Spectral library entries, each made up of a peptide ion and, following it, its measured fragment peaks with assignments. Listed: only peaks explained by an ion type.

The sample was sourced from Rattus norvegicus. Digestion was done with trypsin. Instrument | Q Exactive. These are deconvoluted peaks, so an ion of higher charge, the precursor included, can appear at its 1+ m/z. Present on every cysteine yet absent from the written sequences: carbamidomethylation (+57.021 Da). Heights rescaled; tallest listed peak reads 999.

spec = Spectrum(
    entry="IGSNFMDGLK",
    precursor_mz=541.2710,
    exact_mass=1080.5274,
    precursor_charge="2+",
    mz=[84.081, 86.097, 87.056, 104.053, 120.081, 129.102, 130.086, 143.118, 147.112, 171.113, 202.081, 317.218, 432.242, 563.284, 710.347, 968.444],
    relInt=[141, 999, 52, 34, 224, 114, 98, 73, 128, 107, 46, 64, 67, 61, 42, 92],
    ion=["K-17 immonium", "L/I immonium", "N immonium", "M immonium", "F immonium", "y1-18", "y1-17", "a2", "y1", "b2", "internal SN", "y3", "y4", "y5", "y6", "y9"]
)
Assignment confidence: very strong, 99%

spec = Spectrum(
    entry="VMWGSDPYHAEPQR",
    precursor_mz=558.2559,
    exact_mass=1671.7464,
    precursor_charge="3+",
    mz=[136.075, 158.091, 159.091, 175.118, 203.121, 231.117, 383.201, 398.179, 400.229, 446.167, 529.270, 600.308, 721.818, 737.366, 900.432, 997.482, 1256.557, 1425.608],
    relInt=[233, 88, 668, 884, 649, 77, 80, 83, 459, 78, 117, 526, 111, 797, 134, 999, 311, 204],
    ion=["Y immonium", "y1-17", "W immonium", "y1", "a2", "b2", "y3-17", "internal PYH", "y3", "internal WGSD", "y4", "y5", "y12^2", "y6", "y7", "y8", "y11", "y12-17"]
)
Assignment confidence: very strong, 99%

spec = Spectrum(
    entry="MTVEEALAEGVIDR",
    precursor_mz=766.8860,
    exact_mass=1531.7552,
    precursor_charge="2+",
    mz=[173.128, 175.118, 183.113, 185.128, 201.123, 205.099, 213.159, 215.084, 229.118, 233.094, 241.081, 258.106, 259.090, 273.119, 314.152, 330.128, 330.163, 358.158, 386.202, 429.197, 559.320, 688.362, 759.397, 872.479, 943.515, 1072.558, 1201.604, 1300.657],
    relInt=[251, 739, 94, 128, 319, 291, 109, 545, 301, 279, 100, 139, 96, 89, 337, 170, 88, 100, 86, 108, 434, 510, 999, 771, 779, 620, 541, 261],
    ion=["internal TV-28", "y1", "internal TV-18", "internal AL", "internal TV", "a2", "internal VI", "b2-18", "internal VE", "b2", "internal EE-18", "internal AEG", "internal EE", "y2-17", "b3-18", "internal EEA", "internal TVE", "internal VEE", "y3-17", "internal VEEA", "y5", "y6", "y7", "y8", "y9", "y10", "y11", "y12"]
)
Assignment confidence: very strong, 99%

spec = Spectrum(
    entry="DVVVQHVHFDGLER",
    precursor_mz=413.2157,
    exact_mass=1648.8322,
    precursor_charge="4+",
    mz=[120.081, 158.092, 171.149, 175.119, 187.108, 199.144, 209.141, 215.103, 237.135, 266.125, 285.135, 365.195, 437.215, 474.267, 589.298, 736.365, 873.418, 972.494, 1109.548, 1219.588],
    relInt=[774, 45, 415, 270, 999, 103, 149, 99, 168, 85, 50, 126, 103, 459, 213, 285, 579, 210, 150, 312],
    ion=["F immonium", "y1-17", "internal VV-28", "y1", "a2", "internal VV", "internal HV-28", "b2", "internal HV", "internal QH", "internal HF", "internal VQH", "y7^2", "y4", "y5", "y6", "y7", "y8", "y9", "y10-18"]
)
Assignment confidence: very strong, 99%

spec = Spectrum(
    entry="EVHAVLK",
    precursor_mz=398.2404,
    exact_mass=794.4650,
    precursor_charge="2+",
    mz=[72.081, 84.081, 86.097, 101.108, 110.071, 129.102, 130.086, 147.112, 242.185, 260.197, 308.171, 359.264, 409.219, 419.203, 421.255, 430.301, 437.213, 567.360],
    relInt=[230, 863, 999, 32, 660, 676, 745, 697, 51, 243, 328, 134, 38, 83, 124, 127, 148, 282],
    ion=["V immonium", "K-17 immonium", "L/I immonium", "K immonium", "H immonium", "y1-18", "y1-17", "y1", "y2-18", "y2", "internal VHA", "y3", "a4", "b4-18", "internal HAVL", "y4", "b4", "y5"]
)
Assignment confidence: strong, 90%
Other candidates: VEHAVLK (very weak, 10%)